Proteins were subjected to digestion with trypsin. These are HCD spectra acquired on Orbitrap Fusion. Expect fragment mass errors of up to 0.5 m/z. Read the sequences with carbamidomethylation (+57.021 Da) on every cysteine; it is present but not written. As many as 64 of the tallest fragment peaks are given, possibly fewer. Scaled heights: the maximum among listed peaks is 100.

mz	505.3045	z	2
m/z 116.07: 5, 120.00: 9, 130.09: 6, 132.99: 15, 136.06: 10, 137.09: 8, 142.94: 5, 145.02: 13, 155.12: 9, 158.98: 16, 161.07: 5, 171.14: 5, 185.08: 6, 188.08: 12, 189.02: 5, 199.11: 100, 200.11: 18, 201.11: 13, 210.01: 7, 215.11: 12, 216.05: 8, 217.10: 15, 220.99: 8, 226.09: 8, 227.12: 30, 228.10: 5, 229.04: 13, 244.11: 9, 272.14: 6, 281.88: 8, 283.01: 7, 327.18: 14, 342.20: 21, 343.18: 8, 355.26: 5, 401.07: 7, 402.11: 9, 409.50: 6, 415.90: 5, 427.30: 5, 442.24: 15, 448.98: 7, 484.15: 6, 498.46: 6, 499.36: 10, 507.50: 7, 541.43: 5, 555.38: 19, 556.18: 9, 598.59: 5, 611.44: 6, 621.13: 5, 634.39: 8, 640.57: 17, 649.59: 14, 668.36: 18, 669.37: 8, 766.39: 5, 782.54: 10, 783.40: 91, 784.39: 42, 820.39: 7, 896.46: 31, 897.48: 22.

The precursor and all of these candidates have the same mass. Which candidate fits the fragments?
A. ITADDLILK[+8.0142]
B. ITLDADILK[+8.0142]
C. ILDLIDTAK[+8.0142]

C, which is ILDLIDTAK[+8.0142]. The number of matched b and y ions is 5 for A, 4 for B and 11 for C.

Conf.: very high, 99%
Peaks accounted for: 155.12 [y1]; 226.09 [y2]; 327.18 [y3]; 442.24 [y4]; 555.38 [y5]; 668.36 [y6]; 783.40 [y7]; 896.46 [y8]; 227.12 [b2]; 342.20 [b3]; 199.11 [a2]; 427.30 [a4]; 556.18 [y5 iso1]; 669.37 [y6 iso1]; 897.48 [y8 iso1]